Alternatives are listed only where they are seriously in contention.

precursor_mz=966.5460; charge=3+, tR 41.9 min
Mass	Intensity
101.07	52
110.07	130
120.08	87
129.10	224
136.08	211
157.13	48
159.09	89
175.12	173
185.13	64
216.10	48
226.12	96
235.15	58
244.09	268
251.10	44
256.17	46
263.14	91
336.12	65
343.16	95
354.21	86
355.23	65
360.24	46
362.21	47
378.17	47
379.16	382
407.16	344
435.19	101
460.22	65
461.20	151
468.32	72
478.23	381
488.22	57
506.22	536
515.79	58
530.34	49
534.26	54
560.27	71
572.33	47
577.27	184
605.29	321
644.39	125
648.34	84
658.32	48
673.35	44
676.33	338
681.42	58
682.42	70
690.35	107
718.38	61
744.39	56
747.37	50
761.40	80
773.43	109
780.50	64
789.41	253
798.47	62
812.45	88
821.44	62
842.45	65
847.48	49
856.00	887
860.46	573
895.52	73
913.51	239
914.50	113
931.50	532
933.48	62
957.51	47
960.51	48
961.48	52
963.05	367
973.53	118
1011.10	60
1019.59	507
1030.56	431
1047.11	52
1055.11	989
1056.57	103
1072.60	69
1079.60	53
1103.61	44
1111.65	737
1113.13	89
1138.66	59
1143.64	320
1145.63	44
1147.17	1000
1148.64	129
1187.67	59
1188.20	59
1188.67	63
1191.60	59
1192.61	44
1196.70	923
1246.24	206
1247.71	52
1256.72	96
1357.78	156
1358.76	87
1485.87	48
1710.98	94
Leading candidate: AGDYVVALAIVDPQKTLLVASENGLGKR
Chance of being right: 99%
Modified residues: none
Calculated monoisotopic mass: 2896.6022 Da
Precursor mass error: +4.8 ppm
Intensity explained: 80%
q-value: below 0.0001
Source protein: DNA topoisomerase (ATP-hydrolyzing) (Amuc_1286, B2URM6)
Position in protein: 731-758
Observed mass: 2896.616 Da
Fragment matches: 101.07 a2; 136.08 imm Y; 157.13 int AL-CO; 175.12 y1; 185.13 int AL; 216.10 a3; 226.12 int PQ; 235.15 int YV-CO; 244.09 b3; 256.17 int ALA; 263.14 int YV; 336.12 int GDY; 354.21 int PQK; 360.24 y3; 362.21 int YVV; 378.17 int DYV; 379.16 a4; 407.16 b4; 435.19 int GDYV; 478.23 a5; 488.22 b5-H2O; 506.22 b5; 515.79 y10^2+; 530.34 y5; 572.33 y11^2+; 605.29 b6; 644.39 y6; 648.34 a7; 658.32 b7-H2O; 676.33 b7; 773.43 y7; 789.41 b8; 798.47 y15-H2O^2+; 812.45 b16-H2O^2+; 821.44 b16^2+; 842.45 b9-H2O; 847.48 y16-NH3^2+; 856.00 y16^2+; 860.46 b9; 913.51 y17^2+; 931.50 y9; 963.05 y18^2+; 973.53 b10; 1019.59 b20^2+; 1030.56 y10; 1055.11 y20^2+; 1072.60 b11; 1111.65 y21^2+; 1138.66 y22-NH3^2+; 1143.64 y11; 1147.17 y22^2+; 1188.20 y23-NH3^2+; 1196.70 y23^2+; 1246.24 y24^2+; 1256.72 y12; 1357.78 y13; 1485.87 y14; 1710.98 y16

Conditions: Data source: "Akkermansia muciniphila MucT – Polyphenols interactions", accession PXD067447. Biological source: Akkermansia muciniphila ATCC BAA-835. Conditions of this sample: strain: MucT (ATCC BAA-835); material: cells; medium: basal medium; treatment: vehicle control; time: 21 h. The digesting enzyme was trypsin. Data were collected with HCD fragmentation on Orbitrap Exploris 480.